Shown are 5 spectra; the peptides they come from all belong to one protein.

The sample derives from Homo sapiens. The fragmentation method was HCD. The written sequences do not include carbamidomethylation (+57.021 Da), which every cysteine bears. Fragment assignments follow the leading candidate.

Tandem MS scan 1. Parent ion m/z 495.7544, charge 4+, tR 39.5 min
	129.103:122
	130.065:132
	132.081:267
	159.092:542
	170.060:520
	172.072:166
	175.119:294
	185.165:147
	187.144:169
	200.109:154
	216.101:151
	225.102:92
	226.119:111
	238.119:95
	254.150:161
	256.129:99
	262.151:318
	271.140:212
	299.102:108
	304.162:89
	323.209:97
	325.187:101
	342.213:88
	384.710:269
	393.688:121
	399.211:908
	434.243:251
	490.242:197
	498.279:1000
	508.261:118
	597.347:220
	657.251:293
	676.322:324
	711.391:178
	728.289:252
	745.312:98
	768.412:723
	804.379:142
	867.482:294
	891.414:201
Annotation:
m/z 175.12: y1
m/z 262.15: y2
m/z 399.21: y3
m/z 200.11: y3^2
m/z 498.28: y4
m/z 597.35: y5
m/z 711.39: y6
m/z 768.41: y7
m/z 384.71: y7^2
m/z 867.48: y8
m/z 434.24: y8^2
m/z 745.31: b6
m/z 657.25: b5-NH3
m/z 728.29: b6-NH3
m/z 172.07: internal-GN
m/z 226.12: internal-APG
m/z 238.12: internal-PGT-H2O
m/z 256.13: internal-PGT
m/z 271.14: internal-VGN
m/z 159.09: W immonium
Top hit: WEDKDAPGTLVGNVVHSR (99%)

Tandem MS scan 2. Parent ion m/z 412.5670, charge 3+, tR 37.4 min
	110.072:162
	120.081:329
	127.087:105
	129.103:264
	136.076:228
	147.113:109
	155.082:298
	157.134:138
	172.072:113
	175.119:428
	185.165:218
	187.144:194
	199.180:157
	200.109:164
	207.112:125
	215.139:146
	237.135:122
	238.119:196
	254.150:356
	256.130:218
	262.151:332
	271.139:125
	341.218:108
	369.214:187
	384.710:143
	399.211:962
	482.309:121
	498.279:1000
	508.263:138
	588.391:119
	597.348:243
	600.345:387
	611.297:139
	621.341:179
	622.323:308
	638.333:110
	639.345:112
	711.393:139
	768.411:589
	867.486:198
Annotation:
m/z 175.12: y1
m/z 262.15: y2
m/z 399.21: y3
m/z 200.11: y3^2
m/z 498.28: y4
m/z 597.35: y5
m/z 711.39: y6
m/z 768.41: y7
m/z 384.71: y7^2
m/z 867.49: y8
m/z 155.08: b2
m/z 256.13: b3
m/z 369.21: b4
m/z 639.35: b7
m/z 238.12: b3-H2O
m/z 621.34: b7-H2O
m/z 622.32: b7-NH3
m/z 127.09: a2
m/z 341.22: a4
m/z 172.07: internal-GN
m/z 187.14: internal-TL-CO
m/z 215.14: internal-TL
m/z 237.14: internal-VH
m/z 271.14: internal-VGN
m/z 110.07: H immonium
Top hit: PGTLVGNVVHSR (99%)

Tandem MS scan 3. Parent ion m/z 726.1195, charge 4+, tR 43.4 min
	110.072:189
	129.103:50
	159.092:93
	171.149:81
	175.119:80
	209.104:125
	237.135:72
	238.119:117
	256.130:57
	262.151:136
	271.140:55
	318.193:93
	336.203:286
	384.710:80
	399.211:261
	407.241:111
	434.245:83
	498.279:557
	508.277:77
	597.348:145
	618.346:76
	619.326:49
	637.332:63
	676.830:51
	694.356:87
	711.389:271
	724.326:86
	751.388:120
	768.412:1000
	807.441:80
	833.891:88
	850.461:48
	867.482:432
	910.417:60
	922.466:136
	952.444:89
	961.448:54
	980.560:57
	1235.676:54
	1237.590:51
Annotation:
m/z 175.12: y1
m/z 262.15: y2
m/z 399.21: y3
m/z 498.28: y4
m/z 597.35: y5
m/z 711.39: y6
m/z 768.41: y7
m/z 384.71: y7^2
m/z 867.48: y8
m/z 434.25: y8^2
m/z 980.56: y9
m/z 618.35: y12^2
m/z 336.20: b3
m/z 407.24: b4
m/z 637.33: b6
m/z 694.36: b7
m/z 807.44: b8
m/z 922.47: b9
m/z 1237.59: b11
m/z 833.89: b15^2
m/z 961.45: b18^2
m/z 751.39: y7-NH3
m/z 850.46: y8-NH3
m/z 318.19: b3-H2O
m/z 619.33: b6-H2O
m/z 952.44: b18-H2O^2
m/z 171.15: a2
m/z 209.10: internal-HA
m/z 237.14: internal-VH
m/z 238.12: internal-PGT-H2O
m/z 256.13: internal-PGT
m/z 271.14: internal-VGN
m/z 110.07: H immonium
m/z 159.09: W immonium
Top hit: VVHATEGLDWEDKDAPGTLVGNVVHSR (99%)

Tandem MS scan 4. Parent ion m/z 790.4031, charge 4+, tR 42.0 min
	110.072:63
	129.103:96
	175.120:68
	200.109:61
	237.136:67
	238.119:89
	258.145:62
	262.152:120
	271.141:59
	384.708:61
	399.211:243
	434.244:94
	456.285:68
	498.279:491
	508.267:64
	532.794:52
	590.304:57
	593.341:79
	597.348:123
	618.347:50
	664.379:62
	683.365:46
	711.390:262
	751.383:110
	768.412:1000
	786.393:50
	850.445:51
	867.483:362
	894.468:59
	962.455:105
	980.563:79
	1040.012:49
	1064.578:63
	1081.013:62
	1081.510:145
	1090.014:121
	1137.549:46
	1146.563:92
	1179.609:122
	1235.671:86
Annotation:
m/z 175.12: y1
m/z 262.15: y2
m/z 399.21: y3
m/z 200.11: y3^2
m/z 498.28: y4
m/z 597.35: y5
m/z 711.39: y6
m/z 768.41: y7
m/z 384.71: y7^2
m/z 867.48: y8
m/z 434.24: y8^2
m/z 980.56: y9
m/z 618.35: y12^2
m/z 258.15: b2
m/z 456.29: b4
m/z 593.34: b5
m/z 664.38: b6
m/z 894.47: b8
m/z 1064.58: b10
m/z 532.79: b10^2
m/z 1179.61: b11
m/z 590.30: b11^2
m/z 962.46: b17^2
m/z 1090.01: b20^2
m/z 1146.56: b21^2
m/z 751.38: y7-NH3
m/z 850.45: y8-NH3
m/z 1081.01: b20-H2O^2
m/z 1081.51: b20-NH3^2
m/z 1137.55: b21-H2O^2
m/z 237.14: internal-VH
m/z 271.14: internal-VGN
m/z 110.07: H immonium
Top hit: KEVVHATEGLDWEDKDAPGTLVGNVVHSR (99%)

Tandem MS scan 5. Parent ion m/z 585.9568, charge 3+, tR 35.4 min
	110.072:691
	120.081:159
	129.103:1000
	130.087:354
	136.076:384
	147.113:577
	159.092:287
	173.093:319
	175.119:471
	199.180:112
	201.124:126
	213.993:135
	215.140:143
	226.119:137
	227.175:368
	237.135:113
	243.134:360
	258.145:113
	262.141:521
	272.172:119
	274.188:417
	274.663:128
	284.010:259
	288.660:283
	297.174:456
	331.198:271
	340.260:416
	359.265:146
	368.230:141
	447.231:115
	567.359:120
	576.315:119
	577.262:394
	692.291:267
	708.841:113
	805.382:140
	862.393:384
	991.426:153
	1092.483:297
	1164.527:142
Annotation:
m/z 147.11: y1
m/z 262.14: y2
m/z 577.26: y4
m/z 692.29: y5
m/z 862.39: y7
m/z 1092.48: y9
m/z 258.15: b2
m/z 297.17: b5^2
m/z 129.10: y1-H2O
m/z 130.09: y1-NH3
m/z 576.32: b5-NH3
m/z 288.66: b5-NH3^2
m/z 173.09: internal-AT
m/z 237.14: internal-VH
m/z 110.07: H immonium
m/z 159.09: W immonium
Top hit: KEVVHATEGLDWEDK (99%)

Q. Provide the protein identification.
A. Neurexophilin-2 (NXPH2, O95156).

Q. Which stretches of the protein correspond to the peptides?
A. KEVVHATEGLDWEDK (23-37), KEVVHATEGLDWEDKDAPGTLVGNVVHSR (23-51), VVHATEGLDWEDKDAPGTLVGNVVHSR (25-51), WEDKDAPGTLVGNVVHSR (34-51), PGTLVGNVVHSR (40-51).

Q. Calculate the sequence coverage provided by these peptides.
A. Of the 264 residues in the protein, the peptides cover 29, or 11%.